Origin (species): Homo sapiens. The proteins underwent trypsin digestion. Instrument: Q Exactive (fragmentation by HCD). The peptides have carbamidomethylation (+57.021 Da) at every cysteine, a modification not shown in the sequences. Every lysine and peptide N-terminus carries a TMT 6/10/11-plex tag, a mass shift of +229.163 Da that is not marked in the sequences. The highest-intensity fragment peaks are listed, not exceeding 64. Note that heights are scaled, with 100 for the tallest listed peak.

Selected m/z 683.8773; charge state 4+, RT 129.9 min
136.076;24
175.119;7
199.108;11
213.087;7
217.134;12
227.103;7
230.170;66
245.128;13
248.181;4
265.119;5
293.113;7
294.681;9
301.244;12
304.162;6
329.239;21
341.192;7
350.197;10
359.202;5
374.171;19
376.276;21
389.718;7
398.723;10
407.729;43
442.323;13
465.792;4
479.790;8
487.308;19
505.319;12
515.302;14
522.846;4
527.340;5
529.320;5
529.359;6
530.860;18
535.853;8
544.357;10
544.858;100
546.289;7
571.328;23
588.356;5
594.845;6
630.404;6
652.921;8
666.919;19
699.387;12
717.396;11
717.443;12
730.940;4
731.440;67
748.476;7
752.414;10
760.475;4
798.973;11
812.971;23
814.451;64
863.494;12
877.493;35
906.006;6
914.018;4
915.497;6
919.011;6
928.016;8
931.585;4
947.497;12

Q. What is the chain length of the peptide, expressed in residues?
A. Length: 17 residues.

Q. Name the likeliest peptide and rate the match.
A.
  VLSTTKPFEYETPEM[+15.9949]EK	0.90

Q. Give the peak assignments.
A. 136.076 [imm(Y)], 199.108 [TP internal], 217.134 [PF-CO internal], 227.103 [PE internal], 230.170 [cleaved tag], 245.128 [PF internal], 265.119 [EY-CO internal], 293.113 [EY internal], 301.244 [a1], 329.239 [b1], 374.171 [PFE internal], 376.276 [y1], 442.323 [b2], 487.308 [y2-H2O], 505.319 [y2], 529.359 [b3], 535.853 [b6-H2O^2], 544.858 [b6^2], 588.356 [y3-CH4SO], 630.404 [b4], 666.919 [b8^2], 717.396 [y4-CH4SO], 812.971 [b10^2], 814.451 [y5-CH4SO], 877.493 [b11^2], 915.497 [y6-CH4SO], 919.011 [b12-H2O^2], 928.016 [b12^2]

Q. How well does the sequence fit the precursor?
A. +7.4 ppm, based on a calculated m/z of 683.8722.

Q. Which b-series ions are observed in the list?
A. b1, b2, b3, b4, b6, b8, b10, b11 and b12.